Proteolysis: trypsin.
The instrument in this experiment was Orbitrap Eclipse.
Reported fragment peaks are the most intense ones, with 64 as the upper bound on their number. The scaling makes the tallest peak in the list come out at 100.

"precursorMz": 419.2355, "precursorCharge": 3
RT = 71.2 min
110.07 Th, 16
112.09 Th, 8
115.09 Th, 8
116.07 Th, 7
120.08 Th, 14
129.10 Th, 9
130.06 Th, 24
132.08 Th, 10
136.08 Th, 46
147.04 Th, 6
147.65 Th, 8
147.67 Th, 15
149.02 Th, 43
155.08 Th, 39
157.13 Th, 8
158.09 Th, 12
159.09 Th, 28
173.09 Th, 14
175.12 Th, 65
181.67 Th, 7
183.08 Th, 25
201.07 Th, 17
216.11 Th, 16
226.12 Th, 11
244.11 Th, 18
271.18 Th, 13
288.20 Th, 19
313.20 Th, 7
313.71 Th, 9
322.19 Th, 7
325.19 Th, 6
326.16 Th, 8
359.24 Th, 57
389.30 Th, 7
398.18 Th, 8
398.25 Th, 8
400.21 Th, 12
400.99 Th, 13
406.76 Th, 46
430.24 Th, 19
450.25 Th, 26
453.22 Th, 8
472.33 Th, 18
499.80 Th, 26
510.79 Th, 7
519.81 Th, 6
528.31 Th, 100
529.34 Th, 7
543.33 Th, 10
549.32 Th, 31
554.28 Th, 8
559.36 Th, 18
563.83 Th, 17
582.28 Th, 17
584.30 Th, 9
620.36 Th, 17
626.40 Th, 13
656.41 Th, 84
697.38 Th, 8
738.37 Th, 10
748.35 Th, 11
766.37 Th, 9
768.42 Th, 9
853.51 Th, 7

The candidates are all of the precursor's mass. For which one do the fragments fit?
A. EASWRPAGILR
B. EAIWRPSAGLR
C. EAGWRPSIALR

Best fit: C

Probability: 0.99
Peak identities: 175.12 y1, 288.20 y2, 359.24 y3, 472.33 y4, 559.36 y5, 656.41 y6, 406.76 y7 2+, 499.80 y8 2+, 528.31 y9 2+, 563.83 y10 2+, 158.09 y1-NH3, 271.18 y2-NH3, 398.25 y7-NH3 2+, 183.08 b2-H2O, 582.28 b5-H2O, 766.37 b7-H2O, 173.09 a2, 216.11 internal GW-CO, 244.11 internal GW, 400.21 internal GWR, 112.09 imm. R-NH3, 159.09 imm. W